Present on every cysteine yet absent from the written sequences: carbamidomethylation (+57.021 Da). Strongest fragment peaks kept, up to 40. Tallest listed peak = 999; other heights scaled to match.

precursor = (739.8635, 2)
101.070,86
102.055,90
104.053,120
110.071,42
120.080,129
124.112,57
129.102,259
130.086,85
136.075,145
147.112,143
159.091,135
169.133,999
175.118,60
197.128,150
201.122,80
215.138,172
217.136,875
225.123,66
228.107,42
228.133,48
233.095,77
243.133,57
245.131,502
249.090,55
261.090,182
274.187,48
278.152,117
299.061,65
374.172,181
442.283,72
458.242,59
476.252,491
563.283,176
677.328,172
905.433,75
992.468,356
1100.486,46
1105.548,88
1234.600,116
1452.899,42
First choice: LMELSDLNSPTMK (0.99)
Molecular formula: C62H107N15O22S2
Precursor error: -2.2 ppm
Intensity explained: 68%
Cleavages seen: 9 of 12
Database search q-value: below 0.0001
Order not fixed by the main ion series: L1-M2, D6-L7, P10-T11
Peak annotations: 147.11 y1 | 278.15 y2 | 476.25 y4 | 563.28 y5 | 677.33 y6 | 905.43 y8 | 992.47 y9 | 1105.55 y10 | 1234.60 y11 | 245.13 b2 | 374.17 b3 | 129.10 y1-H2O | 130.09 y1-NH3 | 458.24 y4-H2O | 217.14 a2 | 201.12 int. LS | 215.14 int. EL-CO | 225.12 int. EL-H2O | 228.13 int. LN | 233.10 int. TM | 243.13 int. EL | 261.09 int. ME | 102.06 imm E | 104.05 imm M

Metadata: Sample conditions: material: cell pellet. Proteins were digested with trypsin. Acquired on Q Exactive.